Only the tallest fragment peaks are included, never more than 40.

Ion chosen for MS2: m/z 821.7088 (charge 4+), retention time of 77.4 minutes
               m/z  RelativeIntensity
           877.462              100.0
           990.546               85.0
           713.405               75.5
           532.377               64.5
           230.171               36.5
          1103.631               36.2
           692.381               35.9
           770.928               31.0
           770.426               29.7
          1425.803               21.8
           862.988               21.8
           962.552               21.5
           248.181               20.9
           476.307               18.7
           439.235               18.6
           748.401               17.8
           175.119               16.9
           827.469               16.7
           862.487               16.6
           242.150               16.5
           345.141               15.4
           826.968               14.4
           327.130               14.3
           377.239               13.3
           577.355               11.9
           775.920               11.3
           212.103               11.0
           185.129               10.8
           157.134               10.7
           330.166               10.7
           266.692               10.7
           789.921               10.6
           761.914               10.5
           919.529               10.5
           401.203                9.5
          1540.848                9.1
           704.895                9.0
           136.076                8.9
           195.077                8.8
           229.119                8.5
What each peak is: 175.119: y1; 532.377: y2; 266.692: y2(2+); 1425.803: y12; 713.405: y12(2+); 770.426: y13(2+); 826.968: y14(2+); 862.487: y15(2+); 377.239: b1; 476.307: b2; 577.355: b3; 692.381: b4; 877.462: b6; 990.546: b7; 1103.631: b8; 704.895: y12-NH3(2+); 761.914: y13-NH3(2+); 962.552: a7; 157.134: int IA-CO; 185.129: int IA; 212.103: int NP; 229.119: int DI; 242.150: int IQ; 327.130: int TDQ-H2O; 330.166: int TDI; 345.141: int TDQ; 401.203: int TDIA; 230.171: cleaved tag; 770.928: y13(2+) isotope; 827.469: y14(2+) isotope; 862.988: y15(2+) isotope
Potential peptides:
1. [TMT6plex]-FVTDQGLIQTDIAINPGNSGGPVLDK[TMT6plex]R, 99%
Monoisotopic mass: 3282.7978 Da
Mass error: +2.5 ppm

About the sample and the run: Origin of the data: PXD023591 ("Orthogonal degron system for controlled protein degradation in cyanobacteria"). The biological source of the sample is Synechococcus elongatus PCC 7942 = FACHB-805. Acetone precipitation, TFE-assisted reduction/alkylation, trypsin/LysC digestion, C18 StageTip cleanup, TMT labelling and pooling; nanoLC C18 125-min gradient on Q Exactive HF-X, top-15 HCD DDA. The digestion used trypsin.